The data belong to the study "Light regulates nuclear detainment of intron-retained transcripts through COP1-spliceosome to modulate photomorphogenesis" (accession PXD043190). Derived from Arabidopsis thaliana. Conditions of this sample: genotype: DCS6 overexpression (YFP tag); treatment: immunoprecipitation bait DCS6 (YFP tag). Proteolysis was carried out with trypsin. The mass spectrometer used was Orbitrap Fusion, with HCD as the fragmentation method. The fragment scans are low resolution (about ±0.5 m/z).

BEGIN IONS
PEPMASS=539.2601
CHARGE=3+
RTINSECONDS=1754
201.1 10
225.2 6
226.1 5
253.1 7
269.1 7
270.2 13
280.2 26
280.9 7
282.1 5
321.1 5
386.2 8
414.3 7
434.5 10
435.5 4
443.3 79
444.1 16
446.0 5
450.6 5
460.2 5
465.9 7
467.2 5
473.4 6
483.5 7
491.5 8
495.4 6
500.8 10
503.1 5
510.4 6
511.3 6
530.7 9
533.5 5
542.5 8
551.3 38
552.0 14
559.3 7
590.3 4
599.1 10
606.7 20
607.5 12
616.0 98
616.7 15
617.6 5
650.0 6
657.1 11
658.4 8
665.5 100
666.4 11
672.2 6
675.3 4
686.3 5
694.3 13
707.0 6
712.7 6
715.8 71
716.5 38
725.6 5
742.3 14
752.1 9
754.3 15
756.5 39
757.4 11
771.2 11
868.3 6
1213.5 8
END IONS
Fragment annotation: y3 +RDR at 446.0, y4 +L at 559.3, y4++ at 280.2, y6 +PD at 771.2, y7++ +N at 443.3, y8++ +D at 500.8, y9++ +T at 551.3, y11++ +VE at 665.5, y12++ +T at 715.8, y6-NH3 at 754.3, y7-NH3 at 868.3, y10-NH3 at 1213.5, y10-H2O++ at 606.7, y13-H2O++ at 742.3, b3-H2O at 269.1, b6-NH3 at 599.1, b4 or y6++ at 386.2, y10++ or b6 at 616.0
Interpretation: NATVETDNPDLRDR [near certain]
Formula: C64H106N22O27 | Calculated mass: 1614.7598 Da | Precursor error: -0.8 ppm | Intensity explained: 56% | Measured neutral mass: 1614.758 Da | Peptide ends: one end was not made by the enzyme | Order taken from the database: N1-A2, V4-E5, P9-D10, R12-R14